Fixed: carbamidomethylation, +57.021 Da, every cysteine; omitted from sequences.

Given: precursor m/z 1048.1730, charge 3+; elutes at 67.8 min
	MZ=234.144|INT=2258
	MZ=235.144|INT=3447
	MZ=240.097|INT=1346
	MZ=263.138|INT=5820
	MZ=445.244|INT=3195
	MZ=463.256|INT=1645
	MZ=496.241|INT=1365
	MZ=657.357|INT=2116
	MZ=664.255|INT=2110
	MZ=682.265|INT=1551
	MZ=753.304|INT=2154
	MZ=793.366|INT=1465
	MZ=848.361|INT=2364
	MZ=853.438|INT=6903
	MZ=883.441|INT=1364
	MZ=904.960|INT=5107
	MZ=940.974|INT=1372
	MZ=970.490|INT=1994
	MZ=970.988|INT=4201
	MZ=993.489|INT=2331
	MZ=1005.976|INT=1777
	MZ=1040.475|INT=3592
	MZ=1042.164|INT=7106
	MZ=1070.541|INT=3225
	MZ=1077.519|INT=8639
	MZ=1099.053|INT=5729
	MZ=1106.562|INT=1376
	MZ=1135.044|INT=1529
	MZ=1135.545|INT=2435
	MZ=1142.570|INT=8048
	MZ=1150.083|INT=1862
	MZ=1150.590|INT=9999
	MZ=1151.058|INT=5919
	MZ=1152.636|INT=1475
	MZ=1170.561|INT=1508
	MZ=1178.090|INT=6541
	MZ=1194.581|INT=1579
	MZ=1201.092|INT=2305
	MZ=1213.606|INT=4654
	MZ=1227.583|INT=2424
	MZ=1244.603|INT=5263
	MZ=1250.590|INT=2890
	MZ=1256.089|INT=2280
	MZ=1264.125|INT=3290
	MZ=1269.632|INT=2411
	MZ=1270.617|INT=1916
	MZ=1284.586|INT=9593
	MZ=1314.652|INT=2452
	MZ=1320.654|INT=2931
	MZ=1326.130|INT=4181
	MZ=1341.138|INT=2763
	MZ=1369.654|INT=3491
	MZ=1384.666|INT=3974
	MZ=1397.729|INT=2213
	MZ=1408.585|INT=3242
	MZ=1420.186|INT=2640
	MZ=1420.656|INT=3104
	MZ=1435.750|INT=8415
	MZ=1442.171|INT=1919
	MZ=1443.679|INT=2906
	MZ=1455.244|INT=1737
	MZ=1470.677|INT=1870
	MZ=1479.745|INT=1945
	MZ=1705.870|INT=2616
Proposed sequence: QQEETTAASGPYAPSGWRPEGPAFNLPQR (90%)
Mods: none; Formula: C138H204N40O45; Precursor error: +2.1 ppm; Explained intensity: 26%; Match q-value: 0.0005; Taxon: Nasonia vitripennis; Stretches of unproven order: P11-A13, P14-P27, Q28-R29
Peak assignments: 240.097 is b2-NH3, 463.256 is y8-NH3++, 904.960 is y16++, 1042.164 is precursor-H2O+++, 1070.541 is y19++, 1099.053 is y20++, 1142.570 is y21++, 1178.090 is y22++, 1213.606 is y23++, 1264.125 is y24++, 1314.652 is y25++, 1420.656 is b27++, 1443.679 is y27++

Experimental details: This one is from Nasonia vitripennis. Enzyme: trypsin. The instrument was Q Exactive HF.